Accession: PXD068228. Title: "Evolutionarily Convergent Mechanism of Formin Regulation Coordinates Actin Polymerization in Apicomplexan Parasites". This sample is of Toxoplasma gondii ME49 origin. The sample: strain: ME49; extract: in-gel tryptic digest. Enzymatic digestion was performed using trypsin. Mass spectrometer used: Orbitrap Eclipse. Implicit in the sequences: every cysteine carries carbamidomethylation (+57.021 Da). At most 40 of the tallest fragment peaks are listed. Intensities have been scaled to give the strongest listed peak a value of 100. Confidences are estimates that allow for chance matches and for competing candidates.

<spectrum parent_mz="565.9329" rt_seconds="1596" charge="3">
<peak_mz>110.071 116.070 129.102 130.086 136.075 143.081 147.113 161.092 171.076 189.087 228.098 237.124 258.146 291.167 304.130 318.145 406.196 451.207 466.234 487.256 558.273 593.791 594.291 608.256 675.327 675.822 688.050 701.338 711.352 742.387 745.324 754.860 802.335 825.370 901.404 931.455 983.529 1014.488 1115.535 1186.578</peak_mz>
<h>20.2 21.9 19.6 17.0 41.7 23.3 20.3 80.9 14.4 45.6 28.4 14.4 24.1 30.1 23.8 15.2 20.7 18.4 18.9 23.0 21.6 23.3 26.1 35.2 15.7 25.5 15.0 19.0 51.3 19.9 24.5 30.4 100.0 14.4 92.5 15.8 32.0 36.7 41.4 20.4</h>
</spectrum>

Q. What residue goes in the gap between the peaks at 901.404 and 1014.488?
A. It works out to 113.084, which fits leucine or isoleucine (L/I) (residue mass 113.084).

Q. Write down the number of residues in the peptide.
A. Number of residues: 17.

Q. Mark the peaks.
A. y1 = 147.113, y3 = 291.167, y4 = 406.196, y6 = 608.256, y7 = 745.324, y8 = 802.335, y9 = 901.404, y9++ = 451.207, y10 = 1014.488, y11 = 1115.535, y11++ = 558.273, y12 = 1186.578, y12++ = 593.791, y13++ = 675.327, b2 = 189.087, y1-H2O = 129.102, y1-NH3 = 130.086, b2-H2O = 171.076, b3-H2O = 228.098, a2 = 161.092, Imm-H = 110.071, Imm-Y = 136.075, y12++ M+1 = 594.291, y13++ M+1 = 675.822

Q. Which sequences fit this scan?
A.
#1 TSGTYATIVGHSDDGSK	0.99